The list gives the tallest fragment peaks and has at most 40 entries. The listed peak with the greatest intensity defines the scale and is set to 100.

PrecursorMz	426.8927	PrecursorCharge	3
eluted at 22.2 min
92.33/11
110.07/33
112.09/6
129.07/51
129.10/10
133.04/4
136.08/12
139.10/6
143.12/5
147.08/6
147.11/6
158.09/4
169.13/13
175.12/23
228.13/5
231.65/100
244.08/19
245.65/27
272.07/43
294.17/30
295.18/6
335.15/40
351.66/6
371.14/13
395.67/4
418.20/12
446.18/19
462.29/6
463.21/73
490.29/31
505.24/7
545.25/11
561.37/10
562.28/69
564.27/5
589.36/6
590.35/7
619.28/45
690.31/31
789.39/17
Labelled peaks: 619.28: y7 | 110.07: imm H | 490.29: b4 | 690.31: y8 | 294.17: b2 | 245.65: b4^2 | 175.12: y1 | 789.39: y9 | 418.20: y4 | 505.24: y5 | 112.09: imm R-NH3 | 295.18: b5^2 | 462.29: a4 | 589.36: b5 | 228.13: int(VAG) | 158.09: y1-NH3
Rank 1: RHPVVAGGSGEGR
Conf.: fairly confident
Other contenders: none found
Chemical formula: C52H87N21O17; Precursor mass error: -2.0 ppm; Explained intensity: 35%; Cleavages seen: 7 of 12; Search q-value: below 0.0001; Source protein: La-related protein 1 (Larp1, Q6ZQ58); Taxon: Mus musculus; Stretches of unproven order: R1-H2, P3-V4, G10-G12

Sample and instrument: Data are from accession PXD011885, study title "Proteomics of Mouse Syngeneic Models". The sample comes from Mus musculus. The sample: strain: LLCsr; tumor type: lung cancer; extract: membrane-enriched fraction. The peptides come from proteins digested with trypsin. Instrument and fragmentation method: Q Exactive, HCD.